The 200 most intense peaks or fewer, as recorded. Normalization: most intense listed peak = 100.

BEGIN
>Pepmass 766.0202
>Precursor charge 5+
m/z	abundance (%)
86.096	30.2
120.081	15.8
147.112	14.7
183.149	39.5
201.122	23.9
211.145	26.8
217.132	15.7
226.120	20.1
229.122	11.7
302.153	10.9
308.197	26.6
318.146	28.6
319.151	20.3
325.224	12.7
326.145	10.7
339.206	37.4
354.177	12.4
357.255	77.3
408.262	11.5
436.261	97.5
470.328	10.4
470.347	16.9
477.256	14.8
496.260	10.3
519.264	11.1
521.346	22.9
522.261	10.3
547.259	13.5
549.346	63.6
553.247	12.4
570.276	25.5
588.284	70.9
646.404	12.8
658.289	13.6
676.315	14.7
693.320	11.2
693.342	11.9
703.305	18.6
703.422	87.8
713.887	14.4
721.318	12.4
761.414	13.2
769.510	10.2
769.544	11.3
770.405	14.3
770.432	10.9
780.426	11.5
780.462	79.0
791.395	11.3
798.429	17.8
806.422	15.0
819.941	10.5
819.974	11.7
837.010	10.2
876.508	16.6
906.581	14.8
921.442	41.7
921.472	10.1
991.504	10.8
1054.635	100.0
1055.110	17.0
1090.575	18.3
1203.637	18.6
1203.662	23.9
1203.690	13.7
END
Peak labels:
y1: 147.112
y3: 357.255
y4: 470.328
y7: 769.510
y8: 906.581
y14++: 780.462
y15++: 837.010
y19++: 1054.635
y19+++: 703.422
b2: 201.122
b5: 522.261
b7: 693.320
b8: 806.422
b9: 921.442
int(PFG): 302.153
int(PLP): 308.197
int(QPL): 339.206
int(QPLP): 436.261
int(PPLQI): 549.346
int(PFGTGQ): 588.284
immonium L/I: 86.096
immonium F: 120.081
Top hit: LSSSFGNLDPFGTGQPLPPLQIPQQTAQHSIVLPLK, probability 0.90
Mods: none
Theoretical neutral mass: 3825.0465 Da
Precursor mass error: +4.7 ppm
Backbone bonds with an ion: 13 of 35
Organism: Homo sapiens
Neutral mass: 3825.065 Da
Stretches of unproven order: L1-S2, S3-F5, G6-N7, P10-L17, P18-Q21, P23-Q28, S30-V32, P34-L35

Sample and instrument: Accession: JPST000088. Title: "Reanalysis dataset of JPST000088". Organism of origin: Homo sapiens. The proteins underwent trypsin digestion. Mass spectrometer: TripleTOF 5600.